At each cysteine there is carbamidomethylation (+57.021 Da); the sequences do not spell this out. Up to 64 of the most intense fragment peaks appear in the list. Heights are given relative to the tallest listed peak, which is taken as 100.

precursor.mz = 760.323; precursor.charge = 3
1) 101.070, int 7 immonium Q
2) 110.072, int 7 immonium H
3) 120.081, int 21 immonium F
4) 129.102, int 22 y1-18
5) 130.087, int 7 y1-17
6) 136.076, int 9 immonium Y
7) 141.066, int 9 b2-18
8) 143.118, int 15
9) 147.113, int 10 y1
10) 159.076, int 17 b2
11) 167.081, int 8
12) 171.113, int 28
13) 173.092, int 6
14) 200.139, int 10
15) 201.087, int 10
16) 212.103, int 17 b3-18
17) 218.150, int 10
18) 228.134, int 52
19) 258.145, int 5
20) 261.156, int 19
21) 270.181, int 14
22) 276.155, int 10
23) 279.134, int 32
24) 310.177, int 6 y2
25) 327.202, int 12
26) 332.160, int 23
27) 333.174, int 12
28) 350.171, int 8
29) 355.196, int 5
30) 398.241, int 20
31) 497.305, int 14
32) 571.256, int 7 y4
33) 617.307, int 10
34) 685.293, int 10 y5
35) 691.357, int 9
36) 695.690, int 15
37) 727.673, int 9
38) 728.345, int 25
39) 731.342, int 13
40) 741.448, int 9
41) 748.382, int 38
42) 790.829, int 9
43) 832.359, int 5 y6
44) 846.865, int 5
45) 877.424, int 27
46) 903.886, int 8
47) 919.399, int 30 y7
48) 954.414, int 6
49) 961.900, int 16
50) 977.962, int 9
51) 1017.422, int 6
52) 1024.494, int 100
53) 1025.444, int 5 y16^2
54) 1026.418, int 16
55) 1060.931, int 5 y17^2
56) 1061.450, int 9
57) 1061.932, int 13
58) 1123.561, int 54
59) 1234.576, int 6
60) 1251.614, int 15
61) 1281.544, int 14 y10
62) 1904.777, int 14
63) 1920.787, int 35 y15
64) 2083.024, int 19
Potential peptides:
- ASAEDNLCHSFQSFNTCYK (prob. 99%)
Mods: only the fixed ones; Calculated monoisotopic mass: 2277.9419 Da; Explained intensity: 24%; Source protein: Mitochondrial-processing peptidase subunit beta (UQCR-C1, Q9VFF0); Residues: 321-339; Taxon: Drosophila melanogaster
Probably co-isolated: AVVQVFEGTSGIDAK/2 at m/z 760.90, with b2 (171.113) | y2 (218.150) | b3 (270.181) | y3 (333.174) | b4 (398.241) | b5 (497.305) | y8 (748.382) | y9 (877.424) | y10 (1024.494) | y11 (1123.561) | y12 (1251.614)

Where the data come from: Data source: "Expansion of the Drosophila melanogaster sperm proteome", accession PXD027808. The sample analysed here came from Drosophila melanogaster. Recorded for this sample: strain: w1118; material: sperm from seminal vesicles; time: 7 days old; medium: cornmeal medium. Enzyme used for proteolysis: trypsin. The data come from Q Exactive.